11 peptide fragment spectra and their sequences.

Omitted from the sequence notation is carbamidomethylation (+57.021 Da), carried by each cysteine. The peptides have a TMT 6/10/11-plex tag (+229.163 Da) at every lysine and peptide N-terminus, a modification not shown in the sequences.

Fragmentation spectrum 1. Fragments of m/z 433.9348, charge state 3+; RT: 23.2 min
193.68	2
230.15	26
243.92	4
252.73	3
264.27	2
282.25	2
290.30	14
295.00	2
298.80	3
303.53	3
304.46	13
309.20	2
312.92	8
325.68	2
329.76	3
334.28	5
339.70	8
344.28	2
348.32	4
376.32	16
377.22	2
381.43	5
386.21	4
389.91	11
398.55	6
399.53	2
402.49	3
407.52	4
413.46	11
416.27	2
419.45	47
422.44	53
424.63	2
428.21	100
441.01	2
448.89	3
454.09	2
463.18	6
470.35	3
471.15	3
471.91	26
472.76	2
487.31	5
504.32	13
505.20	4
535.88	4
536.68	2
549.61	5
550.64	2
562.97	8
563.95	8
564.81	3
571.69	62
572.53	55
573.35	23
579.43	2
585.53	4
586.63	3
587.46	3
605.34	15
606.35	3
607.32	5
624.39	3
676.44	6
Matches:
- RTHATQK (firm)
Error: +0.1 ppm
Source protein: Proton-coupled zinc antiporter SLC30A1 (SLC30A1, Q9Y6M5)
Position in protein: 63-69
Assignments:
312.92  b3^2+
339.70  b4-17^2+ or b4-18^2+
376.32  y1
377.22  y1 13C
386.21  b1
389.91  b5-18^2+
428.21  p-18^3+
504.32  y2
505.20  y2 13C
605.34  y3
607.32  b3-17
624.39  b3
676.44  y4

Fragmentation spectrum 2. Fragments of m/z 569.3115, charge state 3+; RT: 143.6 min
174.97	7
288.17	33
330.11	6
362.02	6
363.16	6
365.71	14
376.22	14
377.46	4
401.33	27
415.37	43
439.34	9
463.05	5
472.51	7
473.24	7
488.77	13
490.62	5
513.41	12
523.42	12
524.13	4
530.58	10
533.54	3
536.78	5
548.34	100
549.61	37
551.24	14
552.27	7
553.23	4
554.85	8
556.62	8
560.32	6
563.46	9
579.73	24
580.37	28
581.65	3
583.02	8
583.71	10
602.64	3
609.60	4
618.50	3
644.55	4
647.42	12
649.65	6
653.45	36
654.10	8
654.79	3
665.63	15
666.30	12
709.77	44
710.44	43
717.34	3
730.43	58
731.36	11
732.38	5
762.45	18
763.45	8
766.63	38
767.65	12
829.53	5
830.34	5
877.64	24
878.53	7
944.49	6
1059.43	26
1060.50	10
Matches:
- LEEEVDDVFLIR (firm)
Error: -0.6 ppm
Source protein: G-rich sequence factor 1 (GRSF1, Q12849)
Position in protein: 142-153
Assignments:
174.97  y1
288.17  y2
365.71  b4^2+
401.33  y3
415.37  b5^2+
439.34  y7^2+
488.77  y8^2+
530.58  b7^2+
548.34  y4
563.46  p-18^3+
579.73  b8^2+
647.42  y5
653.45  b9^2+
709.77  b10^2+
730.43  b4
731.36  b4 13C
762.45  y6
763.45  y6 13C
766.63  b11^2+
829.53  b5
944.49  b6
1059.43  b7
1060.50  b7 13C

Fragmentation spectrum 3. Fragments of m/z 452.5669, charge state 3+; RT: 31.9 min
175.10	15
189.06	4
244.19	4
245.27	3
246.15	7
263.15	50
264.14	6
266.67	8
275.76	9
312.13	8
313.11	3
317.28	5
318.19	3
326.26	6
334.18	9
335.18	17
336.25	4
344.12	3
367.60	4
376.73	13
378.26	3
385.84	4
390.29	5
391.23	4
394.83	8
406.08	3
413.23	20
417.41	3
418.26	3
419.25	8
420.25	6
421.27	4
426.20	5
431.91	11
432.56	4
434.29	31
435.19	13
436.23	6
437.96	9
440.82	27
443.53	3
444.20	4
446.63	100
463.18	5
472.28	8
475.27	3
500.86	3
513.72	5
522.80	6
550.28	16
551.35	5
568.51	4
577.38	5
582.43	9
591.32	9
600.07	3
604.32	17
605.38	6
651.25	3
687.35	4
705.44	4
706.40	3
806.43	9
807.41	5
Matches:
- TSGETTHTHR (firm)
Error: -0.3 ppm
Source protein: Proliferation marker protein Ki-67 (MKI67, P46013)
Position in protein: 1047-1056
Assignments:
175.10  y1
275.76  y4^2+
312.13  y2
326.26  y5^2+
376.73  y6^2+
390.29  a2
413.23  y3
446.63  p-18^3+
472.28  b7^2+
475.27  b3
522.80  b8^2+
550.28  y4
551.35  y4 13C
582.43  b9-18^2+
591.32  b9^2+
604.32  b4
605.38  b4 13C
651.25  y5
687.35  b5-18
705.44  b5
806.43  b6
807.41  b6 13C

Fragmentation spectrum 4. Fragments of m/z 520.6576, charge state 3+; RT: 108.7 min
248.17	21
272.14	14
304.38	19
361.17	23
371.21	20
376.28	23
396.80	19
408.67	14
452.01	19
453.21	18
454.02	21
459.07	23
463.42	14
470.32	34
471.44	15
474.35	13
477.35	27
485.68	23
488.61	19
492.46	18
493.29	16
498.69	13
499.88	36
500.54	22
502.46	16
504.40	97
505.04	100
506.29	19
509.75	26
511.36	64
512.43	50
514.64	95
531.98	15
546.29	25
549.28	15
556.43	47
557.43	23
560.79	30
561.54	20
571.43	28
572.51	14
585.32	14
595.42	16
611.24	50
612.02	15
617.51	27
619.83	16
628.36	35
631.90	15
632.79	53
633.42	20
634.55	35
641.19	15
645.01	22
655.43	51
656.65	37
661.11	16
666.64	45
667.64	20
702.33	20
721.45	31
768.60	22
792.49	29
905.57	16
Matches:
- INVVLAGGHVVPR (firm)
Error: -0.0 ppm
Source protein: PAS domain-containing serine/threonine-protein kinase (PASK, Q96RG2)
Position in protein: 439-451
Assignments:
272.14  y2
304.38  y5^2+
361.17  y7^2+
371.21  y3
396.80  y8^2+
470.32  y4
477.35  b8^2+
514.64  p-18^3+
556.43  b3
557.43  b3 13C
595.42  b10^2+
645.01  b11^2+
655.43  b4
721.45  y7
768.60  b5
792.49  y8
905.57  y9

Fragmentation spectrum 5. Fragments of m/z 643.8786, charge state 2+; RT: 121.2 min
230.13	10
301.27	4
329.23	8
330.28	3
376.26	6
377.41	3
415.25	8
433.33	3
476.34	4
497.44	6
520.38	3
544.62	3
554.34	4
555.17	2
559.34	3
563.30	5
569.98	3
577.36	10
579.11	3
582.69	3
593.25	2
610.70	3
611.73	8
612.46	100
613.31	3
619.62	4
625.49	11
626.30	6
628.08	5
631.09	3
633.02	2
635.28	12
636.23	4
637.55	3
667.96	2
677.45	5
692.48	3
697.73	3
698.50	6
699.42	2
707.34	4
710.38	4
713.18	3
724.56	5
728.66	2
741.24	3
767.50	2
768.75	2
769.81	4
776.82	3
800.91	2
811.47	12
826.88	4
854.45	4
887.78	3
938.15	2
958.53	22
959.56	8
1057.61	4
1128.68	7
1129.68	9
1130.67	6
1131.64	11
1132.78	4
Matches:
- VFSFGSGK (firm)
Error: -0.8 ppm
Source protein: E3 ISG15--protein ligase HERC5 (HERC5, Q9UII4)
Position in protein: 317-324
Assignments:
301.27  a1
329.23  b1
376.26  y1
415.25  y2-18
433.33  y2
476.34  b2
520.38  y3
559.34  y4-18
563.30  b3
577.36  y4
692.48  b4-18
710.38  b4
767.50  b5
811.47  y6
854.45  b6
958.53  y7
959.56  y7 13C

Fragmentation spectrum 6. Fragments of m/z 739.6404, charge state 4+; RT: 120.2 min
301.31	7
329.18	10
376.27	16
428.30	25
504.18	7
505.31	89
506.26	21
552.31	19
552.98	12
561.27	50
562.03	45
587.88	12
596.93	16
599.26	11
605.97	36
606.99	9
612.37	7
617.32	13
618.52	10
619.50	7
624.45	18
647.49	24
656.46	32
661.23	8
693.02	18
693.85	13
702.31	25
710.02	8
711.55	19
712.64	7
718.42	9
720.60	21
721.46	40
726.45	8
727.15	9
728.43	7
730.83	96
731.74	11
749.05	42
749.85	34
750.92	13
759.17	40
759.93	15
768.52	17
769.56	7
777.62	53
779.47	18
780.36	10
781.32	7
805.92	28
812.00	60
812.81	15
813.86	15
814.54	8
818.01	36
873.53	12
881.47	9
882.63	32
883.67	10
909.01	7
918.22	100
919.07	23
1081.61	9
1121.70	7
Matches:
- YLSSVSSQETQGGPLAPM[Oxidation]TGTIEK (firm)
Error: +0.4 ppm
Source protein: Methylcrotonoyl-CoA carboxylase subunit alpha, mitochondrial (MCCC1, Q96RQ3)
Position in protein: 636-659
Assignments:
376.27  y1
505.31  y2
561.27  y8^2+
730.83  y12^2+
749.05  b12^2+
759.17  y13^2+
768.52  b13-18^2+
777.62  b13^2+
779.47  b5
780.36  b5 13C
873.53  y15^2+ or b15-18^2+
882.63  b15^2+
909.01  b16-18^2+
918.22  b16^2+
1081.61  b8
1121.70  y8

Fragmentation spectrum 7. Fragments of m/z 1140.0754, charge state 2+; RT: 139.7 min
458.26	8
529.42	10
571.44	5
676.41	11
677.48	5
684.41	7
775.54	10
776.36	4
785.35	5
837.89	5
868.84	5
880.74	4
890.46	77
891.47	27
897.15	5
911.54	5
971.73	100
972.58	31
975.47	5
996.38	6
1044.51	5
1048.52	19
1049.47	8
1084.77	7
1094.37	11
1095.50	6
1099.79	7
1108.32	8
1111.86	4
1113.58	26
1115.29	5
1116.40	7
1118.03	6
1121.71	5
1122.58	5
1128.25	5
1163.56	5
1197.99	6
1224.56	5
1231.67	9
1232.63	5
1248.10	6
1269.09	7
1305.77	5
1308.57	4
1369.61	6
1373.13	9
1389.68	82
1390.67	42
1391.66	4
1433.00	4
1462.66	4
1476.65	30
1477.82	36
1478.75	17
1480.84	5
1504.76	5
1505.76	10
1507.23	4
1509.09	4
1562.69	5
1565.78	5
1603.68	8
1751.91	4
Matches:
- DLAFVDPEDCTPLSTITR (good)
Error: +0.4 ppm
Source protein: Metal transporter CNNM3 (CNNM3, Q8NE01)
Position in protein: 367-384
Assignments:
458.26  b2
529.42  b3
676.41  b4
677.48  b4 13C
775.54  b5
776.36  b5 13C
890.46  b6
891.47  b6 13C
911.54  y16^2+
1048.52  y9
1049.47  y9 13C
1163.56  y10
1231.67  b9
1232.63  b9 13C
1389.68  y12
1390.67  y12 13C
1391.66  b10
1504.76  y13
1603.68  y14

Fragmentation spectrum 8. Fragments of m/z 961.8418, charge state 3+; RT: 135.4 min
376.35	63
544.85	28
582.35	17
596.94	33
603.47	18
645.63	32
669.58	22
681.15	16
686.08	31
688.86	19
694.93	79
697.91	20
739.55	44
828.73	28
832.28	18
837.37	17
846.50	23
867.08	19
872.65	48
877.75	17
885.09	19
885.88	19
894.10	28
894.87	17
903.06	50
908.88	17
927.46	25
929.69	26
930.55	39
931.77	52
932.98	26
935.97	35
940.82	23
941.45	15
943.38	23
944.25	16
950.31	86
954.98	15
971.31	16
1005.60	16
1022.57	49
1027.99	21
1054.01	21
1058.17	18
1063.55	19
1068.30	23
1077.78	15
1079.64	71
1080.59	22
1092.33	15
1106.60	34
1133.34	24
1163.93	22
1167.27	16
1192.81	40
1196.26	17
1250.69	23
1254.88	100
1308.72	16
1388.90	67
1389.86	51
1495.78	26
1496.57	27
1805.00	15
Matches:
- VTAGGPCSFGSGSTPVIGGNTFNLK (good)
Error: +1.2 ppm
Source protein: Protein jagged-1 (JAG1, P78504)
Position in protein: 86-110
Assignments:
376.35  y1
582.35  b10^2+
596.94  y9^2+
603.47  y3
645.63  b12-18^2+
688.86  b13-18^2+
694.93  y11^2+
697.91  b13^2+
739.55  b14-18^2+
846.50  b16^2+
872.65  b7
894.10  b17-18^2+
903.06  b17^2+
931.77  b18^2+
941.45  b8-18
1005.60  y7-17
1022.57  y7
1077.78  y19-18^2+
1079.64  y8
1080.59  y8 13C
1106.60  b9
1163.93  y21^2+
1192.81  y9
1250.69  b11
1254.88  b24^2+
1388.90  y11
1389.86  y11 13C
1495.78  b14
1805.00  b17

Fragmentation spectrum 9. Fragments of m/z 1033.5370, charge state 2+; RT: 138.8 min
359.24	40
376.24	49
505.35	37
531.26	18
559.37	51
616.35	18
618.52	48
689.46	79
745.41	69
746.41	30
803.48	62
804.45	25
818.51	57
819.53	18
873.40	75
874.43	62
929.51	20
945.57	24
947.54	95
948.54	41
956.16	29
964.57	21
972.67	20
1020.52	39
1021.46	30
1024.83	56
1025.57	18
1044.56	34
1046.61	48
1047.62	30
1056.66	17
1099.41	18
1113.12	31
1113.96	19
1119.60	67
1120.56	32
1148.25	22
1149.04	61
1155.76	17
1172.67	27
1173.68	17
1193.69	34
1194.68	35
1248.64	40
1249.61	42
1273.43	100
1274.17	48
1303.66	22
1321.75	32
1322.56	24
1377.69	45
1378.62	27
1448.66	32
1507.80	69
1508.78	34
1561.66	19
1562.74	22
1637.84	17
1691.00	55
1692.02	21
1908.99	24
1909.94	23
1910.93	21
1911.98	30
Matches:
- EAEGEQFVEEALEK (firm)
Error: -1.3 ppm
Source protein: Interferon-induced protein with tetratricopeptide repeats 3 (IFIT3, O14879)
Position in protein: 223-236
Assignments:
359.24  b1
376.24  y1
505.35  y2
531.26  a3
559.37  b3
616.35  b4
618.52  y3
689.46  y4
745.41  b5
746.41  b5 13C
818.51  y5
819.53  y5 13C
873.40  b6
929.51  y6-18
947.54  y6
948.54  y6 13C
1020.52  b7
1021.46  b7 13C
1024.83  p-18^2+
1046.61  y7
1047.62  y7 13C
1119.60  b8
1120.56  b8 13C
1193.69  y8
1248.64  b9
1303.66  y9-18
1321.75  y9
1322.56  y9 13C
1377.69  b10
1378.62  b10 13C
1448.66  b11
1507.80  y11
1508.78  y11 13C
1561.66  b12
1562.74  b12 13C

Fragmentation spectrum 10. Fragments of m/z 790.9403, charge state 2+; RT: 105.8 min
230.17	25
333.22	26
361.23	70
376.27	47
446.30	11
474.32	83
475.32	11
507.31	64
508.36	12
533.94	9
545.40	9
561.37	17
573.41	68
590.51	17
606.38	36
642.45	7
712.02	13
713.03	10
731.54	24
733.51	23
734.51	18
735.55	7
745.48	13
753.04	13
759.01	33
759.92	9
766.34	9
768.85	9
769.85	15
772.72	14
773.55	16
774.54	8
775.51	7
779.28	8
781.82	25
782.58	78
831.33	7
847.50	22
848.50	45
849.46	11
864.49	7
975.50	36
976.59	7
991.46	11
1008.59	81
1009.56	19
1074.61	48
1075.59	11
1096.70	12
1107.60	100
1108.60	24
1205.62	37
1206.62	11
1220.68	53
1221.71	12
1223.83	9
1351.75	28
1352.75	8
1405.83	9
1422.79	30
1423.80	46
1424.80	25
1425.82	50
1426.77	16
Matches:
- MIVCNQVMK (firm)
Error: +0.4 ppm
Source protein: Nucleosome-remodeling factor subunit BPTF (BPTF, Q12830)
Position in protein: 2694-2702
Assignments:
333.22  a1
361.23  b1
376.27  y1
446.30  a2
474.32  b2
475.32  b2 13C
507.31  y2
508.36  y2 13C
545.40  a3
573.41  b3
606.38  y3
733.51  b4
781.82  p-18^2+
831.33  y5-17
847.50  b5
848.50  y5
849.46  y5 13C
975.50  b6
976.59  b6 13C
991.46  y6-17
1008.59  y6
1009.56  y6 13C
1074.61  b7
1075.59  b7 13C
1107.60  y7
1108.60  y7 13C
1205.62  b8
1206.62  b8 13C
1220.68  y8
1221.71  y8 13C

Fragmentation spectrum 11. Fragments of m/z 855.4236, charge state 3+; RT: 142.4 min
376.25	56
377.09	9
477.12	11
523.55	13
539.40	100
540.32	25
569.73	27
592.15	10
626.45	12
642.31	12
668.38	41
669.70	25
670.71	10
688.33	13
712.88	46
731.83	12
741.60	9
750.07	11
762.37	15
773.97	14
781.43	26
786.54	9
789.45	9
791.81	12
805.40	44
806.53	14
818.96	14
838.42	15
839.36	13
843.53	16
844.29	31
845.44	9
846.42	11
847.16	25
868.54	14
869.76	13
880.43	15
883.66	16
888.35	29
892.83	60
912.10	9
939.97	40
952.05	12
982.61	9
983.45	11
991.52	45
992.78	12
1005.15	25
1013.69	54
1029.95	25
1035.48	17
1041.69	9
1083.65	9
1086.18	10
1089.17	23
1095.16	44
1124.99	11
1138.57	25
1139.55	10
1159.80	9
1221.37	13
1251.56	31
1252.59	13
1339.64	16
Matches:
- EDPAYWFLSDENSLEYK (firm)
Error: -1.3 ppm
Source protein: SURP and G-patch domain-containing protein 2 (SUGP2, Q8IX01)
Position in protein: 612-628
Assignments:
376.25  y1
377.09  y1 13C
539.40  y2
540.32  y2 13C
626.45  b8^2+
642.31  b4
668.38  y3
781.43  y4
791.81  b11^2+
805.40  b5
806.53  b5 13C
868.54  y5
880.43  y12^2+
892.83  b13^2+
939.97  b14-18^2+
982.61  y6
991.52  b6
1013.69  b15^2+
1086.18  b16-18^2+
1095.16  b16^2+
1138.57  b7
1139.55  b7 13C
1251.56  b8
1252.59  b8 13C

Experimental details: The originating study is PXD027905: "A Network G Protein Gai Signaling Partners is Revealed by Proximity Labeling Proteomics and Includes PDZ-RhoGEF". Origin (species): Homo sapiens. Reduction with DTT, chloroacetamide alkylation, trypsin digestion, C18 desalting, TMT10plex labeling, pooled, high-pH reversed-phase fractionation into 8 fractions; nano-LC C18 50 cm, Orbitrap Fusion, multinotch SPS-MS3 quantitation. Enzyme used for proteolysis: trypsin. These are CID spectra acquired on Orbitrap Fusion. Fragment masses are of low resolution, good to about 0.5 m/z.